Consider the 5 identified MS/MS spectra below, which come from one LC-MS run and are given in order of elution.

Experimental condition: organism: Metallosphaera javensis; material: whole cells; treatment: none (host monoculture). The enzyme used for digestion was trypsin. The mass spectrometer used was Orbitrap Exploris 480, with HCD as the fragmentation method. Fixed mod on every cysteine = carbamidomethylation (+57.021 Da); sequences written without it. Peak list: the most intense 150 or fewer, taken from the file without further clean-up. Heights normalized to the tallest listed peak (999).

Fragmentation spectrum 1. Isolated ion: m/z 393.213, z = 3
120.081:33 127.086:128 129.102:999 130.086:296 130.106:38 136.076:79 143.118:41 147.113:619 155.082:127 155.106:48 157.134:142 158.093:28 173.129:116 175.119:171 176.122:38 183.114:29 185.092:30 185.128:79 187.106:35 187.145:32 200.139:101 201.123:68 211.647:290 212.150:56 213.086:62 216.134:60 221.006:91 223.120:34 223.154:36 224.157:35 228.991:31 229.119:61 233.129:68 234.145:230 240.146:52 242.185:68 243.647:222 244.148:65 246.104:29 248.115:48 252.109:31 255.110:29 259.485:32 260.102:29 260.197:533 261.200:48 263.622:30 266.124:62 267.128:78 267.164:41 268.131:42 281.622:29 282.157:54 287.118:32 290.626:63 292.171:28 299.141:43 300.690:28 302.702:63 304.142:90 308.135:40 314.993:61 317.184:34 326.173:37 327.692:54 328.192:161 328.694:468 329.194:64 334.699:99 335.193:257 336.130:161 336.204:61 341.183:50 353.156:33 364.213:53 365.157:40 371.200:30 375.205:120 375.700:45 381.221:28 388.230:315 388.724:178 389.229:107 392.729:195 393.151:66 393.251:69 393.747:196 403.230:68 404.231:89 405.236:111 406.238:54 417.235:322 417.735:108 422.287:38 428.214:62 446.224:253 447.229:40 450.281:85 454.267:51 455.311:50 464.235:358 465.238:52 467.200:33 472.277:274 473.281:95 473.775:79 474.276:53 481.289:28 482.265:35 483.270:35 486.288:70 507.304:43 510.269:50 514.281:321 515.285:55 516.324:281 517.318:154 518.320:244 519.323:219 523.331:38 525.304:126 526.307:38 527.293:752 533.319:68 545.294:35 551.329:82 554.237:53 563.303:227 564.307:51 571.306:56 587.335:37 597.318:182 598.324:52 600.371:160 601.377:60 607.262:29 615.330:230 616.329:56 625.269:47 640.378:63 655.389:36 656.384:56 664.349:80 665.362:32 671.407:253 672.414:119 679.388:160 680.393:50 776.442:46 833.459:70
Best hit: M[Oxidation]RPLTVETSK - 99%
Mods: oxidation on M1
Cleavages seen: 7 of 9
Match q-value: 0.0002
Peak assignments:
m/z 129.102: y1-H2O
m/z 130.086: y1-NH3
m/z 130.106: y1-H2O isotope
m/z 147.113: y1
m/z 216.134: y2-H2O
m/z 234.145: y2
m/z 240.146: b2-CH4SO
m/z 282.157: y5++
m/z 287.118: b2-NH3
m/z 304.142: b2
m/z 317.184: y3-H2O
m/z 335.193: y3
m/z 446.224: y4-H2O
m/z 447.229: y4-H2O isotope
m/z 450.281: b4-CH4SO
m/z 464.235: y4
m/z 465.238: y4 isotope
m/z 486.288: a4
m/z 514.281: b4
m/z 515.285: b4 isotope
m/z 545.294: y5-H2O
m/z 551.329: b5-CH4SO
m/z 563.303: y5
m/z 564.307: y5 isotope
m/z 587.335: a5
m/z 597.318: b5-H2O
m/z 598.324: b5-H2O isotope
m/z 615.330: b5
m/z 616.329: b5 isotope
m/z 664.349: y6

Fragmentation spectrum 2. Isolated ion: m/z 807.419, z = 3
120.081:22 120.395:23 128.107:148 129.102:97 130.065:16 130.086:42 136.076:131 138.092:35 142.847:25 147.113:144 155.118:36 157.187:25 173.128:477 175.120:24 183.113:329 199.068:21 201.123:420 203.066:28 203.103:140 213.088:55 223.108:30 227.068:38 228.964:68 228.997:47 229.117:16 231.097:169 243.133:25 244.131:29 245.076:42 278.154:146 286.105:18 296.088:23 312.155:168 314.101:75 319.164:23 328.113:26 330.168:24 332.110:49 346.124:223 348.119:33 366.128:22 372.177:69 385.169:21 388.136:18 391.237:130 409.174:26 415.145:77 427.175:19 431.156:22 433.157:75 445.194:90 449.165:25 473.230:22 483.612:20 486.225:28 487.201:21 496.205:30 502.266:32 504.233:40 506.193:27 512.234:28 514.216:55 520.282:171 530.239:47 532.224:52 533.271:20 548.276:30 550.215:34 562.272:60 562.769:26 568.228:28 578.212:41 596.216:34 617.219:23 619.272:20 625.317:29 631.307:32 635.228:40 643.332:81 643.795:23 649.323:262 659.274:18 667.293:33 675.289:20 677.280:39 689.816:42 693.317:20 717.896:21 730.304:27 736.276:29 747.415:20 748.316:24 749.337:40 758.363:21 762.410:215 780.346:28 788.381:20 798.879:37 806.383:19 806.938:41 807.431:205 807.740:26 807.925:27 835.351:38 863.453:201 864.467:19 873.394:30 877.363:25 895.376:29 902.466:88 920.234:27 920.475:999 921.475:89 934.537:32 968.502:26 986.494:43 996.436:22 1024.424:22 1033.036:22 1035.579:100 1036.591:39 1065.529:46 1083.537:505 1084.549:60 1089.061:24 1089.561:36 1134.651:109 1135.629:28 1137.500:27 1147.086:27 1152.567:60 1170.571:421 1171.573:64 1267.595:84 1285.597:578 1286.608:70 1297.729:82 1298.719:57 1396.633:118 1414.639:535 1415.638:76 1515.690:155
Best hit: KDIESGQDLHYVTSDLVFVVR - 90%
Mods: none
Cleavages seen: 9 of 20
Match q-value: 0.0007
Peak assignments:
m/z 120.081: immonium F
m/z 136.076: immonium Y
m/z 175.120: y1
m/z 244.131: b2
m/z 562.272: b10++
m/z 562.769: b10++ isotope
m/z 643.795: b11++
m/z 717.896: y12++
m/z 758.363: b7
m/z 873.394: b8
m/z 934.537: y8
m/z 986.494: b9
m/z 1035.579: y9
m/z 1036.591: y9 isotope
m/z 1065.529: b19-NH3++
m/z 1089.061: y19++
m/z 1089.561: y19++ isotope
m/z 1134.651: y10
m/z 1297.729: y11

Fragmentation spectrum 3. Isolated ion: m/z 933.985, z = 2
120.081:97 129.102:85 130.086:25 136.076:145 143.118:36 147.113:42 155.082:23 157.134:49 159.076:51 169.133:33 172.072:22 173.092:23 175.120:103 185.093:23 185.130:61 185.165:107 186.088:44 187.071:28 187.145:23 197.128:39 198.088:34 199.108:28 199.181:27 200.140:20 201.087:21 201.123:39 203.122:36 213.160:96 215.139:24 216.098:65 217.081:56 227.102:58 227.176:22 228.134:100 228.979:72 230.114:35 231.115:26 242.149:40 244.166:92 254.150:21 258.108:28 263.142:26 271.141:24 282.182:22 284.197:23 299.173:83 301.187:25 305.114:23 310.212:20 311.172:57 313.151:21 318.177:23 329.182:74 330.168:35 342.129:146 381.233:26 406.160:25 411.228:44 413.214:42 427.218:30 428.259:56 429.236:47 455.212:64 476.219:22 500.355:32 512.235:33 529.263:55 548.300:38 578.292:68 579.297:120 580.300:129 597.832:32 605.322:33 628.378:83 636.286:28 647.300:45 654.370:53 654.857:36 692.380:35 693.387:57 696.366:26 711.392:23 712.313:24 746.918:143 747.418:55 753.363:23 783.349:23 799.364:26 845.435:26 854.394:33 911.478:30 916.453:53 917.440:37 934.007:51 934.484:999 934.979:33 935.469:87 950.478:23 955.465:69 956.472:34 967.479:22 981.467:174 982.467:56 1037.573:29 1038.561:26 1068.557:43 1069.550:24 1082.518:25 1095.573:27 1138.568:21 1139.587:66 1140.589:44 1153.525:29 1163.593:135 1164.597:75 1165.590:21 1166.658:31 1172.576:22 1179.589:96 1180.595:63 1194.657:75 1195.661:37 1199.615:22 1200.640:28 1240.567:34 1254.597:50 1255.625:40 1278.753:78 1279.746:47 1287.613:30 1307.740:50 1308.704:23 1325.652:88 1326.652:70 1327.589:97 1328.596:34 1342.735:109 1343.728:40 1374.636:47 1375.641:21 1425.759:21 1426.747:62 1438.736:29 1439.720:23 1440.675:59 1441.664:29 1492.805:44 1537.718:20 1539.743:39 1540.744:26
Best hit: LVSEIADALMQSDLHPK - 90%
Mods: none
Cleavages seen: 10 of 16
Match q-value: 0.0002
Peak assignments:
m/z 129.102: y1-H2O
m/z 130.086: y1-NH3
m/z 147.113: y1
m/z 185.165: a2
m/z 213.160: b2
m/z 244.166: y2
m/z 282.182: b3-H2O
m/z 411.228: b4-H2O
m/z 429.236: b4
m/z 696.366: y6
m/z 955.465: y8
m/z 956.472: y8 isotope
m/z 1068.557: y9
m/z 1139.587: y10
m/z 1140.589: y10 isotope
m/z 1254.597: y11
m/z 1325.652: y12
m/z 1326.652: y12 isotope
m/z 1438.736: y13

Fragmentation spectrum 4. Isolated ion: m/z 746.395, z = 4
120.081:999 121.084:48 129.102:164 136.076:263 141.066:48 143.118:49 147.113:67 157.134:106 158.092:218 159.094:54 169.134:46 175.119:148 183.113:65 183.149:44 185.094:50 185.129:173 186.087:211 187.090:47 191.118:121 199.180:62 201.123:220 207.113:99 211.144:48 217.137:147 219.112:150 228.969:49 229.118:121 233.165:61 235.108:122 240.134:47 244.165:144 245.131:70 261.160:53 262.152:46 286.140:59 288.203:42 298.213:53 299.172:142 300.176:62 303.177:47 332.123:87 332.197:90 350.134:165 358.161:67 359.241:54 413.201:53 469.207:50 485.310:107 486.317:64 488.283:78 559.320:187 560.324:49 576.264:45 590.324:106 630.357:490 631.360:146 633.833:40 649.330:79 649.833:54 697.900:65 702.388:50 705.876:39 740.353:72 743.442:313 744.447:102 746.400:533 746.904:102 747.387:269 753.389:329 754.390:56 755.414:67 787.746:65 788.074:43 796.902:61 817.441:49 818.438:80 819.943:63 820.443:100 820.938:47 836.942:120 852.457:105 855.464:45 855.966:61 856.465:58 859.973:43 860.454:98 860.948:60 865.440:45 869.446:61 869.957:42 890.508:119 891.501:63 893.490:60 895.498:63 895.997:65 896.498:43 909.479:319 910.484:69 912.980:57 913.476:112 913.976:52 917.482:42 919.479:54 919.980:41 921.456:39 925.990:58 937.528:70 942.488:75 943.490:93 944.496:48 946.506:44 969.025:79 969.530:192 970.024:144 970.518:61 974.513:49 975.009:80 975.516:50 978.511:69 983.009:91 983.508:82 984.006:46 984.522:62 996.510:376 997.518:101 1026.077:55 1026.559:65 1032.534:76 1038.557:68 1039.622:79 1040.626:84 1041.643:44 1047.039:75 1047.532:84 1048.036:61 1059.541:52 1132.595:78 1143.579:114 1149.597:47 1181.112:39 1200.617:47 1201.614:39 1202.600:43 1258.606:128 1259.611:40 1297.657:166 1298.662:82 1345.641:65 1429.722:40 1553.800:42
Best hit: EVELFKQNVDLHTPSLNQFIAAEAIR - 90%
Mods: none
Cleavages seen: 15 of 25
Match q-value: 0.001
Peak assignments:
m/z 120.081: immonium F
m/z 121.084: immonium F isotope
m/z 158.092: y1-NH3
m/z 159.094: y1-NH3 isotope
m/z 175.119: y1
m/z 201.123: a2
m/z 229.118: b2
m/z 286.140: int. TPS
m/z 288.203: y2
m/z 332.197: int. FIA
m/z 358.161: b3
m/z 359.241: y3
m/z 488.283: y4
m/z 559.320: y5
m/z 560.324: y5 isotope
m/z 630.357: y6
m/z 631.360: y6 isotope
m/z 743.442: y7
m/z 744.447: y7 isotope
m/z 746.400: parent++++
m/z 869.446: b15++
m/z 890.508: y8
m/z 917.482: b16-NH3++
m/z 925.990: b16++
m/z 983.009: b17++
m/z 983.508: b17++ isotope
m/z 984.006: b17++ 2nd isotope
m/z 1047.039: b18++
m/z 1047.532: b18++ isotope
m/z 1048.036: b18++ 2nd isotope
m/z 1202.600: b10
m/z 1553.800: b13

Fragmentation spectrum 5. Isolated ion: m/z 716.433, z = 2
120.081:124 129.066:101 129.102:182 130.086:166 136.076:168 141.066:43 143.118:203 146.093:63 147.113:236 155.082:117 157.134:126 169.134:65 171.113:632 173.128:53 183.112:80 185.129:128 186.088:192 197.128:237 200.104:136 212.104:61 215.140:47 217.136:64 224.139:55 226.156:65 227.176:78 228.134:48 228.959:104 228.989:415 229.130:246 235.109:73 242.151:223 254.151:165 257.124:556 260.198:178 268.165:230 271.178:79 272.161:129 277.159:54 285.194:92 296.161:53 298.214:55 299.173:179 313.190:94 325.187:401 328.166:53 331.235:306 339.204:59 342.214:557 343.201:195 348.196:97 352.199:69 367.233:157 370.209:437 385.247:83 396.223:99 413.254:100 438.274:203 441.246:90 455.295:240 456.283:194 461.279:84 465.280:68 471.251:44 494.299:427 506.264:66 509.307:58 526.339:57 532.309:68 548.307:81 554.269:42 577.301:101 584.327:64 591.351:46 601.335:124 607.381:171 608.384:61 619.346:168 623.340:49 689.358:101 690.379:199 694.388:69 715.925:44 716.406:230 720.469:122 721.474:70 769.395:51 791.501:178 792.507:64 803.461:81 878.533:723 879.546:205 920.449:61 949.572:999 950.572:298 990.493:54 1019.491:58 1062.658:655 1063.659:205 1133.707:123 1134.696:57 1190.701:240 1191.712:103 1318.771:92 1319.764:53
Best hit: LGAGALASALIYALK - 99%
Mods: none
Cleavages seen: 14 of 14
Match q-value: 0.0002
Peak assignments:
m/z 129.066: int. GA
m/z 129.102: y1-H2O
m/z 130.086: y1-NH3
m/z 136.076: immonium Y
m/z 143.118: a2
m/z 147.113: y1
m/z 157.134: int. AL-CO
m/z 171.113: b2
m/z 185.129: int. AL
m/z 186.088: int. GAG
m/z 200.104: int. AGA
m/z 224.139: b3-H2O
m/z 227.176: int. LI
m/z 235.109: int. YA
m/z 242.151: b3
m/z 254.151: int. LAS-H2O
m/z 257.124: int. GAGA
m/z 260.198: y2
m/z 271.178: a4
m/z 272.161: int. LAS
m/z 298.214: int. ALI
m/z 299.173: b4
m/z 313.190: int. AGAL
m/z 331.235: y3
m/z 342.214: a5
m/z 343.201: int. ALAS
m/z 352.199: b5-H2O
m/z 370.209: b5
m/z 385.247: int. SALI
m/z 461.279: int. ALIY
m/z 465.280: b6-H2O
m/z 494.299: y4
m/z 607.381: y5
m/z 608.384: y5 isotope
m/z 694.388: b9-H2O
m/z 720.469: y6
m/z 721.474: y6 isotope
m/z 791.501: y7
m/z 792.507: y7 isotope
m/z 878.533: y8
m/z 949.572: y9
m/z 950.572: y9 isotope
m/z 1062.658: y10
m/z 1063.659: y10 isotope
m/z 1133.707: y11
m/z 1190.701: y12
m/z 1191.712: y12 isotope
m/z 1318.771: y14
m/z 1319.764: y14 isotope